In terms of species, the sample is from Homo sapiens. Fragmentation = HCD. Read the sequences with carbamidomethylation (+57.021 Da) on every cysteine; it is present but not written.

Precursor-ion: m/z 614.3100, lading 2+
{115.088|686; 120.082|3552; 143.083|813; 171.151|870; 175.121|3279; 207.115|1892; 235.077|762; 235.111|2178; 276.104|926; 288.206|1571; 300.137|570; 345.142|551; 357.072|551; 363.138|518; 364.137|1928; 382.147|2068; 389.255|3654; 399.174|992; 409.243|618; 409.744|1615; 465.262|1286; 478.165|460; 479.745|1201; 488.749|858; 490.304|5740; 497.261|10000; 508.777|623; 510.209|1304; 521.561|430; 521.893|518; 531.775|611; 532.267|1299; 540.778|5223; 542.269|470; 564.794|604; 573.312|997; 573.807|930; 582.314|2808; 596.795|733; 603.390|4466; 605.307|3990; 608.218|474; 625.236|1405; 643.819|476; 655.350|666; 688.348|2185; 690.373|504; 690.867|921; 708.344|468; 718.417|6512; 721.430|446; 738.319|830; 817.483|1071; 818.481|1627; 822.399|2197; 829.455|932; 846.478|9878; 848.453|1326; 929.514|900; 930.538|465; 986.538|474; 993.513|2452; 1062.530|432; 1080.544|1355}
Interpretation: FSM(+15.99)QDLTTIR, firm
Calculated monoisotopic mass: 1226.5965 Da
Cleavages seen: 9 of 9
Observed mass: 1226.605 Da
Stretches of unproven order: none
Ions assigned:
{115.088|686 "unknown"; 120.082|3552 "F immonium"; 143.083|813 "unknown"; 171.151|870 "unknown"; 175.121|3279 "y1"; 207.115|1892 "a2"; 235.077|762 "SM(+15.99) internal"; 235.111|2178 "b2"; 276.104|926 "M(+15.99)Q internal"; 288.206|1571 "y2"; 300.137|570 "unknown"; 345.142|551 "unknown"; 357.072|551 "unknown"; 363.138|518 "SM(+15.99)Q internal"; 364.137|1928 "b3-H2O"; 382.147|2068 "b3"; 389.255|3654 "y3"; 399.174|992 "unknown"; 409.243|618 "unknown"; 409.744|1615 "unknown"; 465.262|1286 "y8-CH4SO++"; 478.165|460 "SM(+15.99)QD internal"; 479.745|1201 "unknown"; 488.749|858 "y8-NH3++"; 490.304|5740 "y4"; 497.261|10000 "y8++"; 508.777|623 "y9-CH4SO++"; 510.209|1304 "b4"; 521.561|430 "unknown"; 521.893|518 "unknown"; 531.775|611 "y9-H2O++"; 532.267|1299 "y9-NH3++"; 540.778|5223 "y9++"; 542.269|470 "unknown"; 564.794|604 "unknown"; 573.312|997 "unknown"; 573.807|930 "unknown"; 582.314|2808 "prec-CH4SO++"; 596.795|733 "unknown"; 603.390|4466 "y5"; 605.307|3990 "prec-H2O++"; 608.218|474 "unknown"; 625.236|1405 "b5"; 643.819|476 "unknown"; 655.350|666 "unknown"; 688.348|2185 "unknown"; 690.373|504 "unknown"; 690.867|921 "unknown"; 708.344|468 "unknown"; 718.417|6512 "y6"; 721.430|446 "unknown"; 738.319|830 "b6"; 817.483|1071 "unknown"; 818.481|1627 "unknown"; 822.399|2197 "unknown"; 829.455|932 "y7-NH3"; 846.478|9878 "y7"; 848.453|1326 "unknown"; 929.514|900 "y8-CH4SO"; 930.538|465 "unknown"; 986.538|474 "unknown"; 993.513|2452 "y8"; 1062.530|432 "y9-H2O"; 1080.544|1355 "y9"}